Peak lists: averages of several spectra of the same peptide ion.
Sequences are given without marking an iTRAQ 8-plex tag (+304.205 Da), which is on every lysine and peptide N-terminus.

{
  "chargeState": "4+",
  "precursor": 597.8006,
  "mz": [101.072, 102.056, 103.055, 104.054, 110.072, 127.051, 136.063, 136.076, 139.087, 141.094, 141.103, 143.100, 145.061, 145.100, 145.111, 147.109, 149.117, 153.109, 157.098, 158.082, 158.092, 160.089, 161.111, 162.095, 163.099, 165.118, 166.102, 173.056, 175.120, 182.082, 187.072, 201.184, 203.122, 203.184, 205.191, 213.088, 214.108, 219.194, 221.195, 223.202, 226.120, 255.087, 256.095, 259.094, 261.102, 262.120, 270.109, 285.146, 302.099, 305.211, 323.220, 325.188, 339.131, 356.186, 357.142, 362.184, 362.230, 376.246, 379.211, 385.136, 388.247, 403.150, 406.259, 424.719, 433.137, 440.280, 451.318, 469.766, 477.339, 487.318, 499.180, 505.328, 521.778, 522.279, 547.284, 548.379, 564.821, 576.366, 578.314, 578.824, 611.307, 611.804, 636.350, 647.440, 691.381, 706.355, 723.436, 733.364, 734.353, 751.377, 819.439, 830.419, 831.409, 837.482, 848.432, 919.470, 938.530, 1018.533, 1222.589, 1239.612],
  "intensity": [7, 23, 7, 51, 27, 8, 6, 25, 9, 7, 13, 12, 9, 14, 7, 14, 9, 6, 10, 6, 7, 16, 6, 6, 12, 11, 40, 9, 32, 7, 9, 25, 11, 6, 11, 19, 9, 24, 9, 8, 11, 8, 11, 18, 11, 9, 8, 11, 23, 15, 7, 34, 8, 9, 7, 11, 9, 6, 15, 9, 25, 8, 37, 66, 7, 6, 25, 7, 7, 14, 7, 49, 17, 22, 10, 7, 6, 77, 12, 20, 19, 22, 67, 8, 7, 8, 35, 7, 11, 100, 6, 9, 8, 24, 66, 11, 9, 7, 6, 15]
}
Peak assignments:
| m/z | ion |
|---|---|
| 175.120 | y1 +R |
| 379.211 | y3 +GF |
| 636.350 | y6 +GSI |
| 751.377 | y7 +N[Deamidated] |
| 848.432 | y8 +P |
| 424.719 | y8²⁺ |
| 919.470 | y9 +A |
| 1018.533 | y10 +V |
| 406.259 | b1 +T |
| 505.328 | b2 +V |
| 576.366 | b3 +A |
| 723.436 | b4 +F |
| 837.482 | b5 +N |
| 938.530 | b6 +T |
| 1239.612 | b9 +N[Deamidated]GE |
| 158.092 | y1-NH3 |
| 362.184 | y3-NH3 |
| 733.364 | y7-H2O |
| 734.353 | y7-NH3 |
| 830.419 | y8-H2O |
| 831.409 | y8-NH3 |
| 487.318 | b2-H2O |
| 1222.589 | b9-NH3 |
| 477.339 | a2 |
| 548.379 | a3 |
| 127.051 | internal GS-H2O |
| 145.061 | internal GS |
| 173.056 | internal N[Deamidated]G |
| 187.072 | internal GE |
| 213.088 | internal PN[Deamidated] |
| 262.120 | internal FN |
| 270.109 | internal PN[Deamidated]G |
| 302.099 | internal N[Deamidated]GE |
| 357.142 | internal PN[Deamidated]GS |
| 403.150 | internal TN[Deamidated]GE |
| 433.137 | internal N[Deamidated]GEM |
| 102.056 | Imm-E |
| 104.054 | Imm-M |
| 305.211 | intact tag |
Top hit: TVAFNTN[Deamidated]GEMVAPN[Deamidated]GSIGFR
Posterior probability: 99%
Competing matches: nothing close
Molecular formula: C97[13C]7H162N27[15N]O34S | Calculated mass: 2387.1734 Da | Intensity explained: 54% | Cleavages seen: 14 of 19 | From protein: Respiratory nitrate reductase 1 alpha chain (narG, P09152) | Taxon: Escherichia coli | Residues whose order the peaks leave open: N7-E9, G15-I17, G18-F19

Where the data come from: Species of origin: Escherichia coli. Fragmentation was carried out by HCD.